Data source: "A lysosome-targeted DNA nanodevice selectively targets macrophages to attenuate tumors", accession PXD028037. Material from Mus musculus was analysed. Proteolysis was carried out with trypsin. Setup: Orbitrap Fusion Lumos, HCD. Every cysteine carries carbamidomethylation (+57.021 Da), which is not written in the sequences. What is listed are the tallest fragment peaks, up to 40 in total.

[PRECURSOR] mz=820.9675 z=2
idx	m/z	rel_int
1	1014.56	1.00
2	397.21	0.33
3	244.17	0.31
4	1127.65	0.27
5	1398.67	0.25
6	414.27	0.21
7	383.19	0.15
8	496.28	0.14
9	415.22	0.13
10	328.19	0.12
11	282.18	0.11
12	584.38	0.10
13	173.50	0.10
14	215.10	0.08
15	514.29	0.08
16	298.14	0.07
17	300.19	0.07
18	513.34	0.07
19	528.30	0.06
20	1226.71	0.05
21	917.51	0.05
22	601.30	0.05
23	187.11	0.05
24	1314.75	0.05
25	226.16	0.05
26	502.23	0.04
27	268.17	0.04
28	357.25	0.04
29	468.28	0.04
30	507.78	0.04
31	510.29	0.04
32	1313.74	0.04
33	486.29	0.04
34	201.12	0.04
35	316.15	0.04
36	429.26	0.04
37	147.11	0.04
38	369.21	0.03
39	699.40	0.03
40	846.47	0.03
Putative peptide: VDLSVLPAFDAVGPLK
Assignment confidence: fairly confident, 95%
Molecular formula: C77H125N17O22; Calculated monoisotopic mass: 1639.9185 Da; Mass error: +1.2 ppm; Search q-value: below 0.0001; Protein match: 2'-5'-oligoadenylate synthase 3 (Oas3, Q8VI93); Position in protein: 592-607; Measured neutral mass: 1639.920 Da
Fragment ions:
147.11	y1
187.11	a2
201.12	internal LS
215.10	b2
268.17	internal GPL
282.18	internal LPA
298.14	internal DLS-H2O
300.19	a3
316.15	internal DLS
328.19	b3
357.25	y3
397.21	b4-H2O
414.27	y4
415.22	b4
486.29	a5
496.28	b5-H2O
502.23	internal PAFDA
507.78	y10 2+
513.34	y5
514.29	b5
584.38	y6
601.30	internal PAFDAV
699.40	y7
846.47	y8
917.51	y9
1014.56	y10
1127.65	y11
1226.71	y12
1313.74	y13
1314.75	y13 13C